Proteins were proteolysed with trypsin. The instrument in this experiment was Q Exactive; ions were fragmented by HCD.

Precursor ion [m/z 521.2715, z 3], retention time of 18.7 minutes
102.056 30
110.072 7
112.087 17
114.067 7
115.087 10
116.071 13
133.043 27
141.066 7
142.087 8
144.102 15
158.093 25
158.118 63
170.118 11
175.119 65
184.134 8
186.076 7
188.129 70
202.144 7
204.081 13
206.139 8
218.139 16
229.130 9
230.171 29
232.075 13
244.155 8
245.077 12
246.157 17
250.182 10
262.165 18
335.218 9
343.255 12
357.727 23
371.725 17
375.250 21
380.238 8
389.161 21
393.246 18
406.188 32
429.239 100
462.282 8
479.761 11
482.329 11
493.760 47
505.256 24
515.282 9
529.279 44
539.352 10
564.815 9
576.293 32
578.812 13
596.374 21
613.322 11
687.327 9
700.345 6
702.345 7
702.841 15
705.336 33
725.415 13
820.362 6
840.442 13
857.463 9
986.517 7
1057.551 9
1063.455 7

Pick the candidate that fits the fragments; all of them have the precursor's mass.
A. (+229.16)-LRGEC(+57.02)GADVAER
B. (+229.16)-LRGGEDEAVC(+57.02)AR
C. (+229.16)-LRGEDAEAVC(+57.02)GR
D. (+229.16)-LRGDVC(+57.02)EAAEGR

Chosen: B ((+229.16)-LRGGEDEAVC(+57.02)AR).

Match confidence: confident
Marked peaks:
175.119	y1
246.157	y2
406.188	y3
505.256	y4
576.293	y5
705.336	y6
820.362	y7
1063.455	y10
343.255	b1
250.182	b2++
371.725	b5++
857.463	b6
429.239	b6++
986.517	b7
493.760	b7++
1057.551	b8
529.279	b8++
578.812	b9++
158.093	y1-NH3
229.130	y2-NH3
389.161	y3-NH3
687.327	y6-H2O
482.329	b2-NH3
539.352	b3-NH3
596.374	b4-NH3
725.415	b5-NH3
840.442	b6-NH3
204.081	int C(+57.02)A-CO
232.075	int C(+57.02)A
245.077	int ED
102.056	Imm-E
112.087	Imm-R-NH3
133.043	Imm-C(cam)
230.171	whole tag